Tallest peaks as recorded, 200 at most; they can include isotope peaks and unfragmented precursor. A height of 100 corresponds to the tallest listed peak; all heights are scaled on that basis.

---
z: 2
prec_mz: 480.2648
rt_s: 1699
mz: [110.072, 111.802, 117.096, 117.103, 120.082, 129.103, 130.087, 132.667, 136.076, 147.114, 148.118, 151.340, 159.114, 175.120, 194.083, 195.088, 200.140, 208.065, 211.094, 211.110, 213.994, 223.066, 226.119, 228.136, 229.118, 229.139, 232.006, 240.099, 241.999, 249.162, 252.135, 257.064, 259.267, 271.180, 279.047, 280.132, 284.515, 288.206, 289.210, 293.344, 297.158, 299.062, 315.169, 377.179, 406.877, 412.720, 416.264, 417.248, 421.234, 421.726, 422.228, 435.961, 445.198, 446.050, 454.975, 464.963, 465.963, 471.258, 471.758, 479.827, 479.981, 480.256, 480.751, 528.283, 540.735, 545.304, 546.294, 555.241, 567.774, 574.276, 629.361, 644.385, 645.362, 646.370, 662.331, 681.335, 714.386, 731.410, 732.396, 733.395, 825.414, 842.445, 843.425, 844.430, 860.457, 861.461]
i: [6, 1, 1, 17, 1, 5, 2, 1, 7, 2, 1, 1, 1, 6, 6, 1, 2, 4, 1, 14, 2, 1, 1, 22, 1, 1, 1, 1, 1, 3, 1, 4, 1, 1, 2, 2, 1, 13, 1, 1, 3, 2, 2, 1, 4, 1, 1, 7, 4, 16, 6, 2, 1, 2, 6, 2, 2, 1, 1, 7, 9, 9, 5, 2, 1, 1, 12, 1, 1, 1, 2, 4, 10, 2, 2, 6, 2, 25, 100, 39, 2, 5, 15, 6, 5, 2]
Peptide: VQSVEQ[+0.9840]IR [very strong]
Modifications: deamidation on Q6
Monoisotopic mass: 958.5084 Da
Precursor mass error: +7.0 ppm
Share of listed intensity explained: 62%
Backbone bonds with an ion: 7 of 7
Order taken from the database: none
Fragment ions: {"175.120": "y1", "288.206": "y2", "417.248": "y3", "546.294": "y4", "645.362": "y5", "732.396": "y6", "860.457": "y7", "228.136": "b2", "315.169": "b3", "271.180": "y2-NH3", "528.283": "y4-H2O", "714.386": "y6-H2O", "842.445": "y7-H2O", "843.425": "y7-NH3", "421.726": "y7-H2O²⁺", "211.110": "b2-NH3", "297.158": "b3-H2O", "200.140": "a2", "471.258": "p-H2O²⁺", "471.758": "p-NH3²⁺", "229.118": "int(VE)", "445.198": "int(SVEQ[+0.9840])", "229.139": "b2+i", "289.210": "y2+i", "422.228": "y7-H2O²⁺+i", "646.370": "y5+i", "733.395": "y6+i", "844.430": "y7-NH3+i", "861.461": "y7+i"}

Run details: The sample is from Homo sapiens. enzyme=trypsin. The data were collected using HCD fragmentation.